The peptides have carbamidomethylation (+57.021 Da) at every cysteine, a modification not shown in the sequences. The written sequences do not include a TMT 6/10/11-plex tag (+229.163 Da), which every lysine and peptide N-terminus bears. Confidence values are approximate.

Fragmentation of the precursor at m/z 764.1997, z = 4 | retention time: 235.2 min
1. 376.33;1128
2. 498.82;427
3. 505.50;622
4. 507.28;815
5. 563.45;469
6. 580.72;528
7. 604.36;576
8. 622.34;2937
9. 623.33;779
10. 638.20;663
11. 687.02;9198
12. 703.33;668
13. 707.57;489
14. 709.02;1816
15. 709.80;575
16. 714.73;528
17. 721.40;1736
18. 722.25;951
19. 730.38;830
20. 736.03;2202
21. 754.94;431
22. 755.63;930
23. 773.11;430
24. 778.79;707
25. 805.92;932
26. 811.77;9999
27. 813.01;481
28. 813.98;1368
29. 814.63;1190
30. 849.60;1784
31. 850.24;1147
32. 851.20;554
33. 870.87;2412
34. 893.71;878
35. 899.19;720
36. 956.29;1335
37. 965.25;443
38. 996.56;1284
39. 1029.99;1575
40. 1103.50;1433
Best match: GKLPPGPTPLPIIGNFFQVDMK, confident, 99%
Formula: C136[13C]12H236N29[15N]3O34S | Monoisotopic mass: 3052.7756 Da | Bond coverage: 11 of 21 | Measured neutral mass: 3052.770 Da | Residues the ladder does not order: G1-L10, P11-I12
Peak labels:
622.34	y3
870.87	b13 2+
709.02	b10 2+
849.60	y5
721.40	y4
1029.99	b16 2+
1103.50	b17 2+
813.98	b12 2+
956.29	b15 2+
996.56	y6
376.33	y1
722.25	y4 M+1
507.28	y2
623.33	y3 M+1
899.19	b14 2+
703.33	y4-H2O
604.36	y3-H2O
498.82	y6 2+

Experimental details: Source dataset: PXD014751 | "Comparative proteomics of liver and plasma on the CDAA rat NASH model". Sample from Rattus norvegicus. Sample details: strain: Han Wistar (RjHan:WI); time: 12 weeks on diet; diet: CDAA and CSAA animals mixed in one TMT plex. The proteins had been digested by trypsin. Acquisition details: instrument Orbitrap Fusion Lumos, fragmentation CID. Fragments were measured at unit resolution, so match them within 0.5 m/z.